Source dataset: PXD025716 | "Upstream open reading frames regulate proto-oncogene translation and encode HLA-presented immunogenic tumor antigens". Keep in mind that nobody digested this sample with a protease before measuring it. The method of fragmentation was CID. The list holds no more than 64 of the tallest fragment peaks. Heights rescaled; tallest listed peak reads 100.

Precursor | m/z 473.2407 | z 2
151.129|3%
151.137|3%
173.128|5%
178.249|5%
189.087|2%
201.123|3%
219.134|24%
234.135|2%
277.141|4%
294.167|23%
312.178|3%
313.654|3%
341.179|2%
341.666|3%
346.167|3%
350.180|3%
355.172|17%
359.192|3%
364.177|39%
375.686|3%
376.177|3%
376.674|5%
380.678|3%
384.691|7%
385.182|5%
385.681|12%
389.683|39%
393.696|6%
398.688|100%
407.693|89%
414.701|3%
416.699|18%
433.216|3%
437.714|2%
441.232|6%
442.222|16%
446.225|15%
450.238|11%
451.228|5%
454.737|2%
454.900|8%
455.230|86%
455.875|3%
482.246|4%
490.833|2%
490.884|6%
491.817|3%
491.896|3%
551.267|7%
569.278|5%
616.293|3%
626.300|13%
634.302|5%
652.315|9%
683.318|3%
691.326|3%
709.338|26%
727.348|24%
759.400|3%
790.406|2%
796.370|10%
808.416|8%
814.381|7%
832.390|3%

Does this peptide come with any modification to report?
Modifications to report: none.

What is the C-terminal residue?
Leucine or isoleucine (L/I)

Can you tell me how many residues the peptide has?
Residues: 9.

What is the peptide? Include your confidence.
HRTSSGTSL
P(correct): 0.99

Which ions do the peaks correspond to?
int(TS): 189.087
y2-H2O: 201.123
y2: 219.134
b2-NH3: 277.141
b2: 294.167
b6²⁺: 313.654
b7-H2O²⁺: 355.172
y4-H2O: 359.192
b7²⁺: 364.177
b8-H2O²⁺: 398.688
b8²⁺: 407.693
y5-H2O: 446.225
b4: 482.246
y6: 551.267
b5: 569.278
b6: 626.300
y7-H2O: 634.302
y7: 652.315
b7-H2O: 709.338
b7: 727.348
y8-H2O: 790.406
b8-H2O: 796.370
y8: 808.416
b8: 814.381

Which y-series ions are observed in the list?
y2, y6, y7 and y8.

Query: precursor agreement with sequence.
The error is -0.8 ppm relative to the theoretical m/z of 473.2411.